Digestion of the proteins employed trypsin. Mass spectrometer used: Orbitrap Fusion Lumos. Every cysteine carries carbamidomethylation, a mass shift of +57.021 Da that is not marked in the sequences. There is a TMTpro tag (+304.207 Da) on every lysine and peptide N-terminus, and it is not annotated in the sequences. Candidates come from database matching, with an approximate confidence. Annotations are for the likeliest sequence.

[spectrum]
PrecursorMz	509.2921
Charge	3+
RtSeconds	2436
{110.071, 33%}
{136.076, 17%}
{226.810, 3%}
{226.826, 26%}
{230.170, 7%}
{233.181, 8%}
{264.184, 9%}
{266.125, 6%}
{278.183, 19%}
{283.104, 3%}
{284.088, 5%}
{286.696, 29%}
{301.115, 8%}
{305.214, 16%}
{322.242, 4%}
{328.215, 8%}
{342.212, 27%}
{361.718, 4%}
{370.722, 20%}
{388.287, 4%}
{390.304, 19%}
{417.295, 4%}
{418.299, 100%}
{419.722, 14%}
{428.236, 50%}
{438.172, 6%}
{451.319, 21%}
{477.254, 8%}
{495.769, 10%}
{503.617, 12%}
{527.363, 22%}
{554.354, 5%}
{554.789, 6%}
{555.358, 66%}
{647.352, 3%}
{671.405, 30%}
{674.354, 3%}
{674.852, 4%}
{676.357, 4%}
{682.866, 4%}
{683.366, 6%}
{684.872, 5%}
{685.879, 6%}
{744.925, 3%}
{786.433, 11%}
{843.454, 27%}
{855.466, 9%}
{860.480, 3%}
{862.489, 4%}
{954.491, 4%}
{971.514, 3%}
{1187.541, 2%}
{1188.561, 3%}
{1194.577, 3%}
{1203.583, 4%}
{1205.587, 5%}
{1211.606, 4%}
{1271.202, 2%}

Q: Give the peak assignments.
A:
110.071,Imm-H
136.076,Imm-Y
266.125,internal HQ
278.183,b2(2+)
301.115,internal QGD
305.214,tag ion
342.212,b3(2+)
361.718,b4-H2O(2+)
370.722,b4(2+)
390.304,a1
418.299,b1
419.722,b5-NH3(2+)
428.236,b5(2+)
438.172,internal HQGD
451.319,y1
477.254,y6-H2O(2+)
503.617,prec-NH3(3+)
527.363,a2
554.789,y7(2+)
555.358,b2
671.405,y3
786.433,y4
843.454,y5
855.466,b5
954.491,y6-NH3
971.514,y6

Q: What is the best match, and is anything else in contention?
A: LHQGDYGK
Conf.: very high, 99%

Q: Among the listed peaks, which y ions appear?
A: y1, y3, y4, y5, y6 and y7.